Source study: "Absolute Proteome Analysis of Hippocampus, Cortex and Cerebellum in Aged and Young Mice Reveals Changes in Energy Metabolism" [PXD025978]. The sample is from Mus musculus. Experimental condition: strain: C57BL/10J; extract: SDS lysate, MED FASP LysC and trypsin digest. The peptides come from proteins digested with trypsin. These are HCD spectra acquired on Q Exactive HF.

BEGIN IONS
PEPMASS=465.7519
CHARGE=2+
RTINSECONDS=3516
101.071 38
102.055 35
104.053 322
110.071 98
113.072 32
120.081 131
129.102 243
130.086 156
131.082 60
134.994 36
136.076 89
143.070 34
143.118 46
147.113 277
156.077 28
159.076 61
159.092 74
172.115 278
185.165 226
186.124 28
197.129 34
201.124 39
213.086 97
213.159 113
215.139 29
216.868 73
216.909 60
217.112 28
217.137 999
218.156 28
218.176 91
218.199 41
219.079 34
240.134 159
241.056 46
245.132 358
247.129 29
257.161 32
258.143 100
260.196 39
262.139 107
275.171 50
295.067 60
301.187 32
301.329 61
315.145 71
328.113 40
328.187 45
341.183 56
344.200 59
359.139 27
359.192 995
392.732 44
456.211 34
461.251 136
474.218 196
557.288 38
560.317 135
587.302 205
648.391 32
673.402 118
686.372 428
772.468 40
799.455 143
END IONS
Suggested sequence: MLVIDPDK
Est. probability: 99%
Mods: none; Elemental formula: C41H71N9O13S; Theoretical neutral mass: 929.4892 Da; Error: +0.0 ppm; Share of listed intensity explained: 65%; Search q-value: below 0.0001; Protein: Mitogen-activated protein kinase 9 (Mapk9, Q9WTU6); Organism: Mus musculus; Neutral mass: 929.489 Da; Residues whose order the peaks leave open: none
Fragment assignments: 147.11 y1, 262.14 y2, 359.19 y3, 474.22 y4, 587.30 y5, 686.37 y6, 799.46 y7, 245.13 b2, 344.20 b3, 129.10 y1-H2O, 130.09 y1-NH3, 341.18 y3-H2O, 456.21 y4-H2O, 217.14 a2, 185.17 int. LV-CO, 213.09 int. DP, 213.16 int. LV, 328.11 int. DPD, 328.19 int. VID, 104.05 imm(M)